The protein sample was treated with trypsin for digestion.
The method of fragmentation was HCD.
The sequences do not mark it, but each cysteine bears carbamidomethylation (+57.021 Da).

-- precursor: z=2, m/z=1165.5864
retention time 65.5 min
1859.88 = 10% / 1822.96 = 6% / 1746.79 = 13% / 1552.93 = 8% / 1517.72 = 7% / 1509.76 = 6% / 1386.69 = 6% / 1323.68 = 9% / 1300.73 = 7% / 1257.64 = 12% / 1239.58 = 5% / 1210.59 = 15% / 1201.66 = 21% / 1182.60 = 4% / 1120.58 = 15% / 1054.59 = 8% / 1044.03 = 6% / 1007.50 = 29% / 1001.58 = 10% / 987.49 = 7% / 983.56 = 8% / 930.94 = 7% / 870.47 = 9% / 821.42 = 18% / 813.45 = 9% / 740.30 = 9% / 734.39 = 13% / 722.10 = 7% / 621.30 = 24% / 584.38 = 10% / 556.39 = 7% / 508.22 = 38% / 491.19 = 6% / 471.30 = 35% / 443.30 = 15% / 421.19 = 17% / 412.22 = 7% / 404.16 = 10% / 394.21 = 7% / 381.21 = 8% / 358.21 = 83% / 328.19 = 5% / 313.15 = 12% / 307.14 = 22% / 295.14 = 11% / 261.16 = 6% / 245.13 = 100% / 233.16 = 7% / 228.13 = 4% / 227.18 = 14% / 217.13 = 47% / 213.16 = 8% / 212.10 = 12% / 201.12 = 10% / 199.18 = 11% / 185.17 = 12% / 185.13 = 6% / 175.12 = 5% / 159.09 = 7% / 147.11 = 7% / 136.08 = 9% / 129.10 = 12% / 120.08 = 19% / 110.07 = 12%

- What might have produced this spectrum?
  PFILLNDMEHLWSLLSNCK
Certainty: secure

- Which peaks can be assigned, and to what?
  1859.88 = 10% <y15> / 1822.96 = 6% <b15> / 1746.79 = 13% <y14> / 1552.93 = 8% <unassigned> / 1517.72 = 7% <y12> / 1509.76 = 6% <b12> / 1386.69 = 6% <y11> / 1323.68 = 9% <b11> / 1300.73 = 7% <unassigned> / 1257.64 = 12% <y10> / 1239.58 = 5% <unassigned> / 1210.59 = 15% <b10> / 1201.66 = 21% <unassigned> / 1182.60 = 4% <a10> / 1120.58 = 15% <y9> / 1054.59 = 8% <unassigned> / 1044.03 = 6% <unassigned> / 1007.50 = 29% <y8> / 1001.58 = 10% <unassigned> / 987.49 = 7% <unassigned> / 983.56 = 8% <unassigned> / 930.94 = 7% <unassigned> / 870.47 = 9% <unassigned> / 821.42 = 18% <y7> / 813.45 = 9% <b7> / 740.30 = 9% <unassigned> / 734.39 = 13% <y6> / 722.10 = 7% <unassigned> / 621.30 = 24% <y5> / 584.38 = 10% <b5> / 556.39 = 7% <a5> / 508.22 = 38% <y4> / 491.19 = 6% <y4-NH3> / 471.30 = 35% <b4> / 443.30 = 15% <a4> / 421.19 = 17% <y3> / 412.22 = 7% <unassigned> / 404.16 = 10% <y3-NH3> / 394.21 = 7% <unassigned> / 381.21 = 8% <unassigned> / 358.21 = 83% <b3> / 328.19 = 5% <unassigned> / 313.15 = 12% <unassigned> / 307.14 = 22% <y2> / 295.14 = 11% <unassigned> / 261.16 = 6% <FI internal> / 245.13 = 100% <b2> / 233.16 = 7% <FI-CO internal> / 228.13 = 4% <LN internal> / 227.18 = 14% <IL internal> / 217.13 = 47% <a2> / 213.16 = 8% <unassigned> / 212.10 = 12% <unassigned> / 201.12 = 10% <SL internal> / 199.18 = 11% <IL-CO internal> / 185.17 = 12% <unassigned> / 185.13 = 6% <unassigned> / 175.12 = 5% <unassigned> / 159.09 = 7% <W immonium> / 147.11 = 7% <y1> / 136.08 = 9% <unassigned> / 129.10 = 12% <y1-H2O> / 120.08 = 19% <F immonium> / 110.07 = 12% <H immonium>

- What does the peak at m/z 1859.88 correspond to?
  The annotation at m/z 1859.88 is y15, which stands for the last 15 residues (LNDMEHLWSLLSNCK), charge 1+.